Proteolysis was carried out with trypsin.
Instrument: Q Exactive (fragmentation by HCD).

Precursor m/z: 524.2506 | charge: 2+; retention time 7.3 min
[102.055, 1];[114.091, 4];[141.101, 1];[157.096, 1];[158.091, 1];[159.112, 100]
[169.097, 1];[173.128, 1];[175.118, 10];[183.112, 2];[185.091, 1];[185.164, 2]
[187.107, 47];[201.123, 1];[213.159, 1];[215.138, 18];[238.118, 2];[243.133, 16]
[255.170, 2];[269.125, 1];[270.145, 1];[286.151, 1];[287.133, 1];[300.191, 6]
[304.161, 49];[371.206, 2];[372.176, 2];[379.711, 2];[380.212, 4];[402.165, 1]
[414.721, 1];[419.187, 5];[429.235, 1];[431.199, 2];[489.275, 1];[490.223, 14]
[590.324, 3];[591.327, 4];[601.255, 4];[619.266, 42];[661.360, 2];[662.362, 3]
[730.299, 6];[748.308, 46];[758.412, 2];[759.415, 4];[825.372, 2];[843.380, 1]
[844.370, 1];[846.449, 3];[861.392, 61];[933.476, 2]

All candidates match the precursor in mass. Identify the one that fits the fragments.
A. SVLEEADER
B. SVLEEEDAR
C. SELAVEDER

Choose A, SVLEEADER.

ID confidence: 99%
Fragment ions: E immonium 102.055, y1-NH3 158.091, a2 159.112, b2-H2O 169.097, y1 175.118, internal VL-CO 185.164, b2 187.107, internal VL 213.159, internal LE-CO 215.138, internal LE 243.133, y2-H2O 286.151, y2-NH3 287.133, b3 300.191, y2 304.161, internal LEE 372.176, y3-NH3 402.165, y3 419.187, b4 429.235, y7++ 431.199, y4 490.223, y5-H2O 601.255, y5 619.266, y6-H2O 730.299, y6 748.308, y7-H2O 843.380, y7-NH3 844.370, y7 861.392
Likely co-fragmented peptide: LSSPATLNSR/2 at m/z 523.29, with b2 201.123, y4 489.275, y5 590.324, y6 661.360, y7 758.412